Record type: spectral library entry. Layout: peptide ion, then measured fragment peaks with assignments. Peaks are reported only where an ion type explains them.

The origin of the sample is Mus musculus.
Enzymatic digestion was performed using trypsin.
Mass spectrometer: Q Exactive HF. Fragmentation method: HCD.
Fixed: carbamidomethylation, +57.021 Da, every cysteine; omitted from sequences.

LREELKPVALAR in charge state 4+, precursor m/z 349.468
112.087 = 11% (Imm-R-NH3)
157.109 = 8% (y1-H2O)
158.093 = 33% (y1-NH3)
175.119 = 100% (y1)
229.130 = 18% (y2-NH3)
246.156 = 80% (y2)
253.166 = 30% (b2-NH3)
270.192 = 13% (b2)
359.241 = 46% (y3)
371.240 = 7% (a3)
399.236 = 7% (b3)
430.278 = 20% (y4)
500.283 = 11% (a4)
528.278 = 24% (b4)
613.367 = 6% (a5)
641.363 = 15% (b5)
769.459 = 25% (b6)
Estimated confidence: 99%

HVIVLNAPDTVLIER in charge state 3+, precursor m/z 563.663
110.072 = 100% (Imm-H)
141.102 = 24% (internal-AP-CO)
158.093 = 15% (y1-NH3)
169.098 = 11% (internal-AP)
173.129 = 11% (internal-TV-CO)
175.119 = 99% (y1)
183.113 = 12% (internal-TV-H2O)
185.092 = 28% (internal-PD-CO)
185.165 = 21% (internal-VI-CO)
199.181 = 11% (internal-LI-CO)
201.124 = 39% (internal-TV)
209.140 = 46% (a2)
213.087 = 46% (internal-PD)
213.160 = 21% (internal-VI)
227.176 = 13% (internal-LI)
237.135 = 65% (b2)
287.135 = 14% (y2-NH3)
296.124 = 24% (internal-PDT-H2O)
314.135 = 22% (internal-PDT)
314.208 = 11% (internal-TVL)
332.208 = 45% (b3-H2O)
350.218 = 69% (b3)
417.245 = 28% (y3)
421.292 = 13% (a4)
449.288 = 86% (b4)
530.331 = 82% (y4)
629.398 = 27% (y5)
676.415 = 19% (b6)
730.449 = 58% (y6)
747.451 = 23% (b7)
845.475 = 51% (y7)
942.526 = 86% (y8)
Estimated confidence: 99%

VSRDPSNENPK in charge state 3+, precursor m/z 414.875
112.087 = 7% (Imm-R-NH3)
129.103 = 98% (y1-H2O)
130.087 = 23% (y1-NH3)
147.113 = 33% (y1)
159.113 = 6% (a2)
226.155 = 25% (y2-H2O)
229.622 = 12% (b4++)
244.166 = 100% (y2)
278.150 = 7% (b5++)
341.182 = 11% (y3-NH3)
343.209 = 9% (b3)
358.209 = 17% (y3)
359.168 = 54% (internal-SRD)
458.236 = 45% (b4)
469.242 = 9% (y4-H2O)
487.252 = 9% (y4)
563.760 = 9% (y10-NH3++)
572.274 = 26% (y10++)
601.295 = 26% (y5)
624.310 = 7% (b6-H2O)
688.327 = 9% (y6)
785.383 = 8% (y7)
Estimated confidence: 99%